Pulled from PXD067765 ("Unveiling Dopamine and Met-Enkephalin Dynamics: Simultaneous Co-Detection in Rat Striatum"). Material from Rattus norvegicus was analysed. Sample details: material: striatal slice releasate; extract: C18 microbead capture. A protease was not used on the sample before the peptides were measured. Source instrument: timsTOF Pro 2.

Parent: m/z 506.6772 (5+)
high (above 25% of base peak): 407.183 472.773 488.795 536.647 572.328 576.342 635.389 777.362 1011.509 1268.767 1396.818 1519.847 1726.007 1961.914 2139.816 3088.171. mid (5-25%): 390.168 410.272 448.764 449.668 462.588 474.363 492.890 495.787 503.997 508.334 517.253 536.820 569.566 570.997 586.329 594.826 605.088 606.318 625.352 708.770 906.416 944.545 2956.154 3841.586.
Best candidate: NEFRAWTDIKPVKPIKAKPQY
Confidence: 0.90
PTMs: none
Elemental formula: C119H185N31O30
Calculated mass: 2528.3904 Da
Error: -16.1 ppm
Matched intensity: 34%
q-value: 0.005
Order not fixed by the main ion series: N1-W6, T7-D8, P11-V12, P14-K16, A17-K18, P19-Y21
Fragment assignments:
* 390.168 = y3-NH3
* 407.183 = y3
* 410.272 = int(PIKA)
* 472.773 = y8 2+
* 503.997 = y13 3+
* 536.820 = y9 2+
* 606.318 = y5
* 944.545 = y8
* 1268.767 = y11
* 1396.818 = y12
* 1726.007 = y15